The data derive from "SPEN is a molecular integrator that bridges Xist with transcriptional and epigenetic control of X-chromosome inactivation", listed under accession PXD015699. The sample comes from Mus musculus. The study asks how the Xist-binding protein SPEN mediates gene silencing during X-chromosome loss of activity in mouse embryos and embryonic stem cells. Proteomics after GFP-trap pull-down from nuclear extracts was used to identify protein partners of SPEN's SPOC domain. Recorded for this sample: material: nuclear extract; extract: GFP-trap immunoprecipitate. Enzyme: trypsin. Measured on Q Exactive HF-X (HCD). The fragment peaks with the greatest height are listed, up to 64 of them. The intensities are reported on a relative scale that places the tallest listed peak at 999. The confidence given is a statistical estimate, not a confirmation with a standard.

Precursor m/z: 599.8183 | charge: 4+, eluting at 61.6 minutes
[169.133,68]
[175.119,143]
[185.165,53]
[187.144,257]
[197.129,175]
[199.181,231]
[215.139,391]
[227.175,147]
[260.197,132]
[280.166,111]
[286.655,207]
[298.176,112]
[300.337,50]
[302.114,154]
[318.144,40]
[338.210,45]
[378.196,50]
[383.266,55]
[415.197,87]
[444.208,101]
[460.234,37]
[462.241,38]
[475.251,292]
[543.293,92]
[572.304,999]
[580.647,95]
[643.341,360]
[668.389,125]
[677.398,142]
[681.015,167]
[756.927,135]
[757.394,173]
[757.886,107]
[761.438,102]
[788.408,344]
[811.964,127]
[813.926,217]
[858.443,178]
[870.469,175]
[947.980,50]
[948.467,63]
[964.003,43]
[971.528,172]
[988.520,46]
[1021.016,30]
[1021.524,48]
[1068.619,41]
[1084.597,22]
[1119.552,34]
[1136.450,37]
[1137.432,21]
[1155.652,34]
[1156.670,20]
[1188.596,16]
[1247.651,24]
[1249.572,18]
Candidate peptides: {"ELIDWLIEHKEASDRETAIK": "90%"}
Modified residues: none; Bond coverage: 8 of 19; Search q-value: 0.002
Marked peaks: y2 260.197; y10 1119.552; y11 1247.651; y12^3 462.241; y13^2 757.394; y14^2 813.926; y15^2 870.469; y15^3 580.647; y17^2 1021.016; y17^3 681.015; b3-18 338.210; a2 215.139; int(IDW) 415.197; y17^2 M+1 1021.524